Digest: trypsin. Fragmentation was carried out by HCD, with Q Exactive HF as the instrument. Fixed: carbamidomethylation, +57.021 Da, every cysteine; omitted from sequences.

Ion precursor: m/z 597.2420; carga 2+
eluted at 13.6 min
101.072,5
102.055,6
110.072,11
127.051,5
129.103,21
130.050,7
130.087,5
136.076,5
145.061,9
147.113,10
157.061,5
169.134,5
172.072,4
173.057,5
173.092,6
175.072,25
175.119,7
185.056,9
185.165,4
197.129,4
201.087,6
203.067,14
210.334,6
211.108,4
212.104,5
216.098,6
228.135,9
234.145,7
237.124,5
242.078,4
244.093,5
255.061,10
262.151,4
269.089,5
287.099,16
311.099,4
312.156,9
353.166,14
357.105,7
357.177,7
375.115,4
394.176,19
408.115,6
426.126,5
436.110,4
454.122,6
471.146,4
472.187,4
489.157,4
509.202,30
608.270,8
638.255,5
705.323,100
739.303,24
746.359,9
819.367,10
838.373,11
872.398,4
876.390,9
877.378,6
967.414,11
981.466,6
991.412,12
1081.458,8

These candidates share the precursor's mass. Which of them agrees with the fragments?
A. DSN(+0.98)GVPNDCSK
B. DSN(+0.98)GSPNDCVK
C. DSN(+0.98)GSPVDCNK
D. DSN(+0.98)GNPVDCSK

D. b and y ion matches: 9 for A, 6 for B, 6 for C and 13 for D.

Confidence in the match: high, 98%
Annotation:
m/z 129.103: y1-H2O
m/z 130.087: y1-NH3
m/z 145.061: N(+0.98)G-CO internal
m/z 147.113: y1
m/z 169.134: PV-CO internal
m/z 172.072: GN internal
m/z 173.057: N(+0.98)G internal
m/z 175.072: a2
m/z 185.056: b2-H2O
m/z 197.129: PV internal
m/z 203.067: b2
m/z 212.104: NP internal
m/z 234.145: y2
m/z 287.099: N(+0.98)GN internal
m/z 312.156: PVD internal
m/z 353.166: y6++
m/z 357.105: b4-H2O
m/z 375.115: b4
m/z 394.176: y3
m/z 471.146: b5-H2O
m/z 472.187: PVDC internal
m/z 489.157: b5
m/z 509.202: y4
m/z 608.270: y5
m/z 705.323: y6
m/z 819.367: y7
m/z 876.390: y8
m/z 991.412: y9